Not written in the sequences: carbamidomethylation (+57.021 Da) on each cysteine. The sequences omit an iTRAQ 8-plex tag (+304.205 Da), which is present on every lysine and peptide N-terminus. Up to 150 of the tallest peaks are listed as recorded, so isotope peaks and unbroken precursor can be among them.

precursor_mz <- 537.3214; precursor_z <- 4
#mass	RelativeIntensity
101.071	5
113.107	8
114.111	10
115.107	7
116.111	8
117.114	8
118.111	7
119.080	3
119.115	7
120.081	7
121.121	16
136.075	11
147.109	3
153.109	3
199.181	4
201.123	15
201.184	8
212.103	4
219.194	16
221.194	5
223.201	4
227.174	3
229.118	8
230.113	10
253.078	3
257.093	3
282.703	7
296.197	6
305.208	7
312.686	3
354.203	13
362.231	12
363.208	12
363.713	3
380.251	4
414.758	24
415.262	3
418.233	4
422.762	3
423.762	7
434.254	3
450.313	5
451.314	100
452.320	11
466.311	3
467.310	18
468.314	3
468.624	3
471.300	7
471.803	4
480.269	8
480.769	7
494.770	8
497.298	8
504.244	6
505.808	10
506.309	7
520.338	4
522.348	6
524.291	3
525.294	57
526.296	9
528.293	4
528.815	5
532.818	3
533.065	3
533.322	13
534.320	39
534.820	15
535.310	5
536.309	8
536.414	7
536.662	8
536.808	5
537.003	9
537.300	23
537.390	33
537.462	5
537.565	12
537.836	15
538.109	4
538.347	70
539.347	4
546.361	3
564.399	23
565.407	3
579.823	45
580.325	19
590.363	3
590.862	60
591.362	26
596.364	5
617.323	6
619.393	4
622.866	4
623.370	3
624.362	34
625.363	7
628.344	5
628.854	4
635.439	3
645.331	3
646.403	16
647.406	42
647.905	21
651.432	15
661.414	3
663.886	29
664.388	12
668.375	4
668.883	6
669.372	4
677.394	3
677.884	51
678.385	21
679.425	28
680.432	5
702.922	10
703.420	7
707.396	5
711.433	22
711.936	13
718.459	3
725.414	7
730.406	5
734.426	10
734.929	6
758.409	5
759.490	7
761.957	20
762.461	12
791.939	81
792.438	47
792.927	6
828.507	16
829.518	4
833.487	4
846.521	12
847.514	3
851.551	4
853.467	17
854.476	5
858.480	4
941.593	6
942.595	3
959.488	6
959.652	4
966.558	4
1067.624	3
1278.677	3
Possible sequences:
* GYVTQIIGPVLDIK + a sodium ion in place of a proton (+21.982 Da) (site open) (90%)
Source protein: ATP synthase subunit beta, chloroplastic (atpB, A0T0D2) | Location: 9-22
Assigned peaks: 101.071 Imm-Q, 113.107 reporter, 114.111 reporter, 115.107 reporter, 116.111 reporter, 117.114 reporter, 118.111 reporter, 119.115 reporter, 121.121 reporter, 136.075 Imm-Y, 199.181 internal-II-CO, 201.123 internal-VT, 212.103 internal-TQ-H2O, 227.174 internal-II, 230.113 internal-TQ, 282.703 y2^2+, 362.231 b1, 451.314 y1, 452.320 y1 13C, 497.298 a2, 505.808 y6^2+, 506.309 y6^2+ 13C, 525.294 b2, 526.296 b2 13C, 532.818 precursor-H2O^4+, 533.065 precursor-NH3^4+, 534.320 y7^2+, 534.820 y7^2+ 13C, 564.399 y2, 565.407 y2 13C, 590.862 y8^2+, 591.362 y8^2+ 13C, 596.364 a3, 624.362 b3, 625.363 b3 13C, 647.406 y9^2+, 647.905 y9^2+ 13C, 702.922 y10-NH3^2+, 703.420 y10-NH3^2+ 13C, 707.396 b4-H2O, 711.433 y10^2+, 711.936 y10^2+ 13C, 725.414 b4, 761.957 y11^2+, 762.461 y11^2+ 13C, 853.467 b5, 854.476 b5 13C, 966.558 b6, 1067.624 y7

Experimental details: Organism: Phaeodactylum tricornutum. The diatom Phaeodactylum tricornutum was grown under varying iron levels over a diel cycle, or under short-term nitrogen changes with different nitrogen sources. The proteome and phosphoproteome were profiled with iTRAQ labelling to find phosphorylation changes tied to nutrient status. Sample conditions: material: cells. Enzymatic digestion was performed using trypsin. Instrument for these spectra: LTQ Orbitrap Velos.